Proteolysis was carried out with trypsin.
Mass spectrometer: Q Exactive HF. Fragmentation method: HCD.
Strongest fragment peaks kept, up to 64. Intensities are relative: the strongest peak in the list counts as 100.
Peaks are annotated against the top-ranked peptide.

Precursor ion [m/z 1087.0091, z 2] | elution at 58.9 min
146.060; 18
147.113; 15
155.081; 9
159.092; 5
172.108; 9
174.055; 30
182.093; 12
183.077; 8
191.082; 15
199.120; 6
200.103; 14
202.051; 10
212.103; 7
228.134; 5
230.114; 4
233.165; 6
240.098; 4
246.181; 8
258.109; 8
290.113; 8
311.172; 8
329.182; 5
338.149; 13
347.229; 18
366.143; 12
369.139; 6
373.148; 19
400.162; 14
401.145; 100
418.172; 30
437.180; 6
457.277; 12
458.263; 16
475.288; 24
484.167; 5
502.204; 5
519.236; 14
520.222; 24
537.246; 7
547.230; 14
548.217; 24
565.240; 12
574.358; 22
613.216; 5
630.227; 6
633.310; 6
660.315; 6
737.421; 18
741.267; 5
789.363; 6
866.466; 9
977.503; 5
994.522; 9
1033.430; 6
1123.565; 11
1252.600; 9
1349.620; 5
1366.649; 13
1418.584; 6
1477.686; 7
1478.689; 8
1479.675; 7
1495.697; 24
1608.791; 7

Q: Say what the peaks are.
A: 147.113 y1+ +K, 246.181 y2+ +V, 347.229 y3+ +T, 475.288 y4+ +Q, 574.358 y5+ +V, 737.421 y6+ +Y, 866.466 y7+ +E, 994.522 y8+ +Q, 1123.565 y9+ +E, 1252.600 y10+ +E, 1366.649 y11+ +N, 1495.697 y12+ +E, 1608.791 y13+ +I, 200.103 b2+ +QA, 418.172 b3+ +W(+31.99), 565.240 b4+ +F, 457.277 y4-H2O+, 458.263 y4-NH3+, 977.503 y8-NH3+, 1349.620 y11-NH3+, 1477.686 y12-H2O+, 182.093 b2-H2O+, 183.077 b2-NH3+, 400.162 b3-H2O+, 401.145 b3-NH3+, 547.230 b4-H2O+, 548.217 b4-NH3+, 660.315 b5-H2O+, 789.363 b6-H2O+, 1033.430 b8-NH3+, 1418.584 b11-H2O+, 172.108 a2+, 537.246 a4+, 212.103 internal QT-H2O, 228.134 internal VQ, 230.114 internal QT, 240.098 internal EQ-H2O, 258.109 internal EQ, 290.113 internal AW(+31.99), 311.172 internal VQT-H2O, 329.182 internal VQT, 338.149 internal W(+31.99)F-CO, 366.143 internal W(+31.99)F, 437.180 internal AW(+31.99)F, 159.092 imm(W), 1478.689 y12-H2O+ isotope

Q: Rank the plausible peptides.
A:
1. QAW(+31.99)FIENEEQEYVQTVK | 90%